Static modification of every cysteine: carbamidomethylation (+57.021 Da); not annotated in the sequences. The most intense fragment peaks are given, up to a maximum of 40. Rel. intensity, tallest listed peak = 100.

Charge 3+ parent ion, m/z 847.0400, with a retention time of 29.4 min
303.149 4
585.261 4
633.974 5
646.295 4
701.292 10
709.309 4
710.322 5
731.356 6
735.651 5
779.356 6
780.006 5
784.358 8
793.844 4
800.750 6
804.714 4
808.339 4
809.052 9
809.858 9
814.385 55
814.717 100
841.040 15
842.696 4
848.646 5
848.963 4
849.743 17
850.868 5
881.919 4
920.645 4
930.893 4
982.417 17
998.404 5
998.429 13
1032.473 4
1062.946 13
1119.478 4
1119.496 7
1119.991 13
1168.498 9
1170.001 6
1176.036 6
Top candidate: GMIIEHEGDRPSSKT(ph)EIEMDGK - 35%; alternatively GMIIEHEGDRPSS(ph)KTEIEMDGK - 30%; alternatively GMIIEHEGDRPS(ph)SKTEIEMDGK - 20%
Source protein: Sodium/calcium exchanger 1 (SLC8A1, P32418); Location: 273-294; Protein's organism: Homo sapiens; Measured neutral mass: 2538.098 Da
Fragment matches, assuming the first: precursor-H3PO4(3+) isotope at 814.717, precursor-H3PO4(3+) at 814.385, b9 at 982.417, precursor-H2O(3+) at 841.040, y17(2+) at 998.429, y18(2+) at 1062.946, y19(2+) isotope at 1119.991, y12(2+) at 701.292, b20(2+) at 1168.498, y20(3+) at 784.358, y19(2+) at 1119.496, y13(2+) at 779.356, y20(2+) at 1176.036, b15-H2O(2+) at 850.868

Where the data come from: Biological source: Homo sapiens. The proteins were cleaved with trypsin. Acquisition instrument: autoflex.